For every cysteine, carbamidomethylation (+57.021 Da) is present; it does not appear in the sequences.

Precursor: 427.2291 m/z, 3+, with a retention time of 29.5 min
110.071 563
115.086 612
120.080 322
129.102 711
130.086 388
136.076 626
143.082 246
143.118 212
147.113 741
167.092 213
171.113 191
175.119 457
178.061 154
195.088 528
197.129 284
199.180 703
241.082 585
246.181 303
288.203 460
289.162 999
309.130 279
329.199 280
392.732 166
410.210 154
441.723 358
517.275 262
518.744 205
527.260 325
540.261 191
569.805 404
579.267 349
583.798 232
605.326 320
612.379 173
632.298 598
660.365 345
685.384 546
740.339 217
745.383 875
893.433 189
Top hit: IINGHLDLDNR, 0.99
Formula: C54H90N18O18
Calculated mass: 1278.6680 Da
Mass error: -2.0 ppm
Intensity explained: 37%
Bond coverage: 8 of 10
From protein: E3 UFM1-protein ligase 1 (Ufl1, Q8CCJ3)
Assigned peaks:
110.071 563 H immonium
115.086 612 none
120.080 322 none
129.102 711 none
130.086 388 none
136.076 626 none
143.082 246 none
143.118 212 none
147.113 741 none
167.092 213 none
171.113 191 none
175.119 457 y1
178.061 154 none
195.088 528 none
197.129 284 none
199.180 703 a2
241.082 585 none
246.181 303 none
288.203 460 none
289.162 999 y2
309.130 279 NGH internal
329.199 280 none
392.732 166 none
410.210 154 none
441.723 358 y7++
517.275 262 y4
518.744 205 y9-NH3++
527.260 325 y9++
540.261 191 none
569.805 404 none
579.267 349 none
583.798 232 y10++
605.326 320 none
612.379 173 none
632.298 598 y5
660.365 345 none
685.384 546 none
740.339 217 none
745.383 875 y6
893.433 189 none

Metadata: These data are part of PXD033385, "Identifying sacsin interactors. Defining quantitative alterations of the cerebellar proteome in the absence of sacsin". Organisms in this study: Homo sapiens and Mus musculus. Sample details: strain: C57BL/6; material: cerebellum; genotype: wild type; extract: whole tissue lysate (8 M urea); method: Orbitrap Exploris 480. The digest was prepared with trypsin. Fragmentation technique: HCD.